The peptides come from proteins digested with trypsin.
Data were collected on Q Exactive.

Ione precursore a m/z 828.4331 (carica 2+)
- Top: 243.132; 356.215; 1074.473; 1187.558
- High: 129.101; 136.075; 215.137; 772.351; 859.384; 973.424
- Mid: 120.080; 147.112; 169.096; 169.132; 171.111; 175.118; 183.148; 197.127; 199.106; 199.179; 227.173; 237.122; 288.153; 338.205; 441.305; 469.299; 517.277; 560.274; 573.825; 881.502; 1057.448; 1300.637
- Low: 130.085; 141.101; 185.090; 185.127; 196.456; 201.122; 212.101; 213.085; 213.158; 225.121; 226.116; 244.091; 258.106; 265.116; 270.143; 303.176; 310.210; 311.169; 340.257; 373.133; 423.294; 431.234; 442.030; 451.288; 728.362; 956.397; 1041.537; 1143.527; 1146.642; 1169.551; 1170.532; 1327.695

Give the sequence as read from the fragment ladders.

The 2+ precursor ion, m/z 828.4331, has neutral mass 1654.852 Da.

From the C-terminus, the y series, with water plus one proton (19.018) as its origin:
y1 175.118: +156.100 = R
y2 303.176: +128.058 = Q
y3 431.234: +128.058 = Q
y4 560.274: +129.040 = E
y6 772.351: +212.077 = a gap, perhaps D + P
y7 859.384: +87.033 = S
y8 973.424: +114.040 = N
y9 1074.473: +101.049 = T
y10 1187.558: +113.085 = L/I
y11 1300.637: +113.079 = L/I
Final y -> MH+: 355.22 = a stretch of undetermined residues

b-ion series, N-terminus onward, starting at 1.007 (a proton):
b2 243.132: +242.125 = a gap, perhaps E + L/I, or K + N
b3 356.215: +113.083 = L/I
b4 469.299: +113.084 = L/I

These singly charged ions give only part of the sequence: [242.125]LLLTNS[212.077]EQQR. Read L as L or I.

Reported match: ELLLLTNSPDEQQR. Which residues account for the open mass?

EL accounts for the 242.125 gap (calc. 242.127).
PD accounts for the 212.077 gap (calc. 212.080).
Its calculated mass is 1654.853 Da, and the precursor gives 1654.852.

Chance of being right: 99%
Marked peaks: 175.118 = y1, 303.176 = y2, 431.234 = y3, 560.274 = y4, 772.351 = y6, 859.384 = y7, 973.424 = y8, 1074.473 = y9, 1187.558 = y10, 1300.637 = y11, 243.132 = b2, 356.215 = b3, 469.299 = b4, 956.397 = y8-NH3, 1057.448 = y9-NH3, 1169.551 = y10-H2O, 1170.532 = y10-NH3, 225.121 = b2-H2O, 338.205 = b3-H2O, 451.288 = b4-H2O, 215.137 = a2, 441.305 = a4, 185.090 = SP internal, 199.179 = LL-CO internal, 213.085 = PD internal, 227.173 = LL internal, 258.106 = EQ internal, 340.257 = LLL internal, 373.133 = DEQ internal